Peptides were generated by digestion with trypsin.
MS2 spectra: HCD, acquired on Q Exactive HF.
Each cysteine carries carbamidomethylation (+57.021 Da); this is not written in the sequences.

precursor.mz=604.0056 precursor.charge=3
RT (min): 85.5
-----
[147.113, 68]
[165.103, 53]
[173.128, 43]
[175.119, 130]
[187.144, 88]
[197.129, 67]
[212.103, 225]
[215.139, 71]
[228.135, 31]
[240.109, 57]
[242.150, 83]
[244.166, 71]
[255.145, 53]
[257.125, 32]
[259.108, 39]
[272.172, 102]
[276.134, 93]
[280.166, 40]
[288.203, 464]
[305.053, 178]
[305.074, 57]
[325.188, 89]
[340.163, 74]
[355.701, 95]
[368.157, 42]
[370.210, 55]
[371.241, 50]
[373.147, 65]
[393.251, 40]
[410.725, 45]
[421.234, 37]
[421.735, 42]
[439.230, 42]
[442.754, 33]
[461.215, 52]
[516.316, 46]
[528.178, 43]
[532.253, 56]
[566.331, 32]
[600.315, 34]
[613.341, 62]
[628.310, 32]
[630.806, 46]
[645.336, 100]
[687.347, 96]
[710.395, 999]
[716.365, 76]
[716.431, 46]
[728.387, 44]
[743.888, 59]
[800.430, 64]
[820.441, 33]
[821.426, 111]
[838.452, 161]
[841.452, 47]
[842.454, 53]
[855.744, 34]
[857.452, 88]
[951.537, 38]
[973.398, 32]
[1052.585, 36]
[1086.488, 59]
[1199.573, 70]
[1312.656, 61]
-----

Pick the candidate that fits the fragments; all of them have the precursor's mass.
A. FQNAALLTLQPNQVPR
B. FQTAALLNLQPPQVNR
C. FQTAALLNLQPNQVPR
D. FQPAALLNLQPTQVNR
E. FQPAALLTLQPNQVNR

The answer is A.

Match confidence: almost certain
Assigned peaks: 175.119 -> y1 | 187.144 -> LT-CO internal | 197.129 -> VP internal | 212.103 -> PN internal | 215.139 -> LT internal | 228.135 -> QV internal | 242.150 -> LQ internal | 255.145 -> y2-NH3 | 257.125 -> NAA internal | 259.108 -> b2-NH3 | 272.172 -> y2 | 276.134 -> b2 | 325.188 -> QVP internal | 340.163 -> QPN internal | 355.701 -> y6 2+ | 370.210 -> NAAL internal | 371.241 -> y3 | 373.147 -> b3-NH3 | 439.230 -> PNQV internal | 461.215 -> b4 | 532.253 -> b5 | 613.341 -> y5 | 628.310 -> b6-NH3 | 645.336 -> b6 | 710.395 -> y6 | 821.426 -> y7-NH3 | 838.452 -> y7 | 841.452 -> b8-H2O | 951.537 -> y8 | 1052.585 -> y9